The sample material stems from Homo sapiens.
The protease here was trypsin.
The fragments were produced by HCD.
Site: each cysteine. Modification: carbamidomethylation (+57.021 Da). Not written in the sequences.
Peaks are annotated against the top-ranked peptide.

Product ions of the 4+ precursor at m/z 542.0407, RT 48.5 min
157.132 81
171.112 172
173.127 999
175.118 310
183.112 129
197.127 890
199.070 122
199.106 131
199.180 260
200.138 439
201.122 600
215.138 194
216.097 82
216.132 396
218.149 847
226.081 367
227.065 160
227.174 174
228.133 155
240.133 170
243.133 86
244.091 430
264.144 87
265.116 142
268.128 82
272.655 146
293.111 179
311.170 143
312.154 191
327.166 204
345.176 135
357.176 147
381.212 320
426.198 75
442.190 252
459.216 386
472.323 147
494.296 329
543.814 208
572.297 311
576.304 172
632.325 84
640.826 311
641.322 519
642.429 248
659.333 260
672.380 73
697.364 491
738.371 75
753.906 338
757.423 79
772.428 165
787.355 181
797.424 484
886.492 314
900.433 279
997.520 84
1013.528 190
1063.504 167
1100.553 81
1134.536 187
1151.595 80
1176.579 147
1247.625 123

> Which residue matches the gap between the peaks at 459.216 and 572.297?
A gap of 113.081 fits leucine or isoleucine (L/I), residue mass 113.084.

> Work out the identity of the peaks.
218.149 y2 +AK
381.212 y3 +Y
494.296 y4 +L
738.371 y6 +ED
1151.595 y9 +KER
576.304 y9++
640.826 y10++ +E
697.364 y11++ +L
753.906 y12++ +L
797.424 y13++ +S
216.132 b2 +SK
345.176 b3 +E
459.216 b4 +N
572.297 b5 +I
659.333 b6 +S
772.428 b7 +L
200.138 y2-H2O
201.122 y2-NH3
199.106 b2-NH3
327.166 b3-H2O
442.190 b4-NH3
641.322 b6-H2O
997.520 b9-NH3
199.180 int LL-CO
215.138 int LE-CO
216.097 int EN-CO
226.081 int EN-H2O
227.174 int LL
228.133 int NI
243.133 int LE
244.091 int EN
357.176 int ENI

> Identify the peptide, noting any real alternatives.
1. SKENISLLEKEREDLYAK: 0.99